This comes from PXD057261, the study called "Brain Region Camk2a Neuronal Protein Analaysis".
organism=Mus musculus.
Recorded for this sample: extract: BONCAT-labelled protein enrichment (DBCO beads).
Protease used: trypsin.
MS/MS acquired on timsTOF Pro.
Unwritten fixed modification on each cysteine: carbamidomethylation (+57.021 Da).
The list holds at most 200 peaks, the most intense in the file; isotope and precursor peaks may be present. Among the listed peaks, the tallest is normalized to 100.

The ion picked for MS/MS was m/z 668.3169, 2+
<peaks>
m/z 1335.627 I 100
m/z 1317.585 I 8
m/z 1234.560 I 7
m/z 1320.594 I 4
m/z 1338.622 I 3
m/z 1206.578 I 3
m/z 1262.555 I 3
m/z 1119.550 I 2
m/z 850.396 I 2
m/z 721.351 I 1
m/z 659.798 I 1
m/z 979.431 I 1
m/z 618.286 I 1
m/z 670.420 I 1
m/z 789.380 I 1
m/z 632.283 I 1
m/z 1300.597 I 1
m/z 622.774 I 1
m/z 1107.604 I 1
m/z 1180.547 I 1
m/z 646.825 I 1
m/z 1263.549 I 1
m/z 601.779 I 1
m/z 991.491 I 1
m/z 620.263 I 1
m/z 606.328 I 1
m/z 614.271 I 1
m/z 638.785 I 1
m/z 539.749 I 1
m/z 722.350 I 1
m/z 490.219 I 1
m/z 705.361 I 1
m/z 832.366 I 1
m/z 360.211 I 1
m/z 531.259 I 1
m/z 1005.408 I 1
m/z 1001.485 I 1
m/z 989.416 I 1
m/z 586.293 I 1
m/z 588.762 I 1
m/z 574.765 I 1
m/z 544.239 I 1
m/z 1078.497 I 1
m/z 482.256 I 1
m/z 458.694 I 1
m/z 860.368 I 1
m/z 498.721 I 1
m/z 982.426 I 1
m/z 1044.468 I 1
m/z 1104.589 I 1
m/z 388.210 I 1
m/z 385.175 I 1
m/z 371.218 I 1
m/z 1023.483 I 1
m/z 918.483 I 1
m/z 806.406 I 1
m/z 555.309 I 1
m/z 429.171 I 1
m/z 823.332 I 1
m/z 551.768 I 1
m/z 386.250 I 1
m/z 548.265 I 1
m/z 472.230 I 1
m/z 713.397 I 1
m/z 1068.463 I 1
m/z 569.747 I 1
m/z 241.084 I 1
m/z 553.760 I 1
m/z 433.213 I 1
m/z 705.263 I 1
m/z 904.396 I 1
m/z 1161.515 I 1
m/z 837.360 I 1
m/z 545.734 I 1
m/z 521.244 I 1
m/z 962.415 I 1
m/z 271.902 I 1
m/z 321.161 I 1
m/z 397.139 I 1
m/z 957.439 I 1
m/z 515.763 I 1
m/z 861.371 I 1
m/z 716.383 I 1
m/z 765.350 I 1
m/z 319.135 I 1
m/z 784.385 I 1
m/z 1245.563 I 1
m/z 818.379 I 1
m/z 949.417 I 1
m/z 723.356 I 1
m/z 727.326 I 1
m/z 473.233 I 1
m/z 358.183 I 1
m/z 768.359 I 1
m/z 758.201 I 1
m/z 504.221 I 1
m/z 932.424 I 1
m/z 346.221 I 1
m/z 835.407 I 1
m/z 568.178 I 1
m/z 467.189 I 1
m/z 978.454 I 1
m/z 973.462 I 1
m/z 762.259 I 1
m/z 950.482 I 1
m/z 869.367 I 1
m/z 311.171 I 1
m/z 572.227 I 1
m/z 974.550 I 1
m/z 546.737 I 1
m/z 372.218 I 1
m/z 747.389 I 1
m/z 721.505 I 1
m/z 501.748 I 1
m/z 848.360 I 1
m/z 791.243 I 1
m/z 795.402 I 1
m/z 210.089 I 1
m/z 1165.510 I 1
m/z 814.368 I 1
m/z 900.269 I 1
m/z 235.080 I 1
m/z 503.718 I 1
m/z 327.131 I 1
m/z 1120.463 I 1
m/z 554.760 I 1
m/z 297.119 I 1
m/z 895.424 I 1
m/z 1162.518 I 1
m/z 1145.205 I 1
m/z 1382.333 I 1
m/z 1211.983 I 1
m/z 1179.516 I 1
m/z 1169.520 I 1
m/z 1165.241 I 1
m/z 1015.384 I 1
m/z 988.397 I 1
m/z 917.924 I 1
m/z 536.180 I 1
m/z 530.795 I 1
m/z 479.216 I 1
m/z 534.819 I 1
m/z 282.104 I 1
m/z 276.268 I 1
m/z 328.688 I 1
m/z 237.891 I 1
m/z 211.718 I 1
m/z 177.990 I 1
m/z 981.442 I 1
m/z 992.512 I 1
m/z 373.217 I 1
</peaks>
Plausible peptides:
1. ESQGGATSTEGRR (0.60)
2. another sequence or form (0.40)
Measured neutral mass: 1334.619 Da
Ion assignments: 1335.627 parent; 1206.578 y12; 1119.550 y11; 659.798 parent-NH3++; 789.380 y7-NH3; 991.491 y10; 705.361 y6; 1005.408 b11; 371.218 y3-NH3; 806.406 y7; 551.768 y11-NH3++; 1161.515 b12; 973.462 y10-H2O; 372.218 y3-NH3 13C; 327.131 b3-H2O; 1162.518 b12 13C; 988.397 b11-NH3